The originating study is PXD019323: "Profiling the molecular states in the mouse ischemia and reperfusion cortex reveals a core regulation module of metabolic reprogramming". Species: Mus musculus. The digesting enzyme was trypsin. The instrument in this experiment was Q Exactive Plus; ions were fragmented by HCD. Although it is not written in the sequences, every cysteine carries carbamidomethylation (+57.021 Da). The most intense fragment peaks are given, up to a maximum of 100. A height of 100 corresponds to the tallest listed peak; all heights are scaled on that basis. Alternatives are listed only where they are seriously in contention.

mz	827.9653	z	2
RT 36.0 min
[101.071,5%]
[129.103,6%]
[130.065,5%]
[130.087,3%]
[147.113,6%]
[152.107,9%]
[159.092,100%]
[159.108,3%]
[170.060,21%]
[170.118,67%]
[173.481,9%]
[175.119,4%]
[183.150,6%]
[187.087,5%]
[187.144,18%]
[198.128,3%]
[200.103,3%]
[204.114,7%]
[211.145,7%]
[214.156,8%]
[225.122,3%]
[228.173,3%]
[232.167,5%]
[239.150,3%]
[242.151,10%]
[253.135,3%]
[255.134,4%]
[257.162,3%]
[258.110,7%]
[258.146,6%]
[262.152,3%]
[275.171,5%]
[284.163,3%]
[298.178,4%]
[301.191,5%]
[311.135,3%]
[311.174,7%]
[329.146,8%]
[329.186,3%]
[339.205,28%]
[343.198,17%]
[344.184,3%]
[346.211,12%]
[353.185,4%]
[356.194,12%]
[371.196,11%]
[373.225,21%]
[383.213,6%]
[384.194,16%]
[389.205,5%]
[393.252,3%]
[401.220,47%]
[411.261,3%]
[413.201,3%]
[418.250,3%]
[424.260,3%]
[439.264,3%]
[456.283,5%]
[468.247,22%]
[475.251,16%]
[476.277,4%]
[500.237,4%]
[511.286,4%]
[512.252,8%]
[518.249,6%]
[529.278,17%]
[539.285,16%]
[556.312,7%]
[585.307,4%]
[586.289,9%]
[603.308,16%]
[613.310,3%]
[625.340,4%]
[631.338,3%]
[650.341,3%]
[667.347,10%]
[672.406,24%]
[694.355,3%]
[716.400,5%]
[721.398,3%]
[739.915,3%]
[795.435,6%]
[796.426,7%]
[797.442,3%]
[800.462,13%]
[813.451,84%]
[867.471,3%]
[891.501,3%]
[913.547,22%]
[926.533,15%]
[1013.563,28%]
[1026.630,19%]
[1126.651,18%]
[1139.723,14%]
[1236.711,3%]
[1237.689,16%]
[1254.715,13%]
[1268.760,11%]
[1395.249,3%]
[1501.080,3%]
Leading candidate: WK[hydroxyisobutyryl]QLSLPLQEAQK
Posterior probability: 90%
Precursor mass error: +4.3 ppm
Share of listed intensity explained: 64%
Bonds covered: 11 of 12
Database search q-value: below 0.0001
Protein match: AP-2 complex subunit alpha-1 (Ap2a1, P17426)
Protein positions: 879-891
Taxon: Mus musculus
Neutral mass: 1653.916 Da
Residues the ladder does not order: W1-K2
Fragment assignments:
m/z 147.113: y1
m/z 275.171: y2
m/z 346.211: y3
m/z 475.251: y4
m/z 603.308: y5
m/z 716.400: y6
m/z 813.451: y7
m/z 926.533: y8
m/z 1013.563: y9
m/z 1126.651: y10
m/z 1254.715: y11
m/z 401.220: b2
m/z 529.278: b3
m/z 129.103: y1-18
m/z 130.087: y1-17
m/z 257.162: y2-18
m/z 258.146: y2-17
m/z 329.186: y3-17
m/z 585.307: y5-18
m/z 586.289: y5-17
m/z 795.435: y7-18
m/z 796.426: y7-17
m/z 1236.711: y11-18
m/z 1237.689: y11-17
m/z 383.213: b2-18
m/z 384.194: b2-17
m/z 512.252: b3-17
m/z 625.340: b4-17
m/z 373.225: a2
m/z 183.150: LP-28 internal
m/z 200.103: AQ internal
m/z 211.145: LP internal
m/z 214.156: QL-28 internal
m/z 242.151: QL internal
m/z 258.110: QE internal
m/z 298.178: SLP internal
m/z 311.135: QEA-18 internal
m/z 329.146: QEA internal
m/z 339.205: PLQ internal
m/z 343.198: K[hydroxyisobutyryl]Q internal
m/z 353.185: LQE-18 internal
m/z 371.196: LQE internal
m/z 411.261: LSLP internal
m/z 456.283: K[hydroxyisobutyryl]QL internal
m/z 468.247: PLQE internal
m/z 539.285: PLQEA internal
m/z 667.347: PLQEAQ internal
m/z 101.071: immonium Q
m/z 159.092: immonium W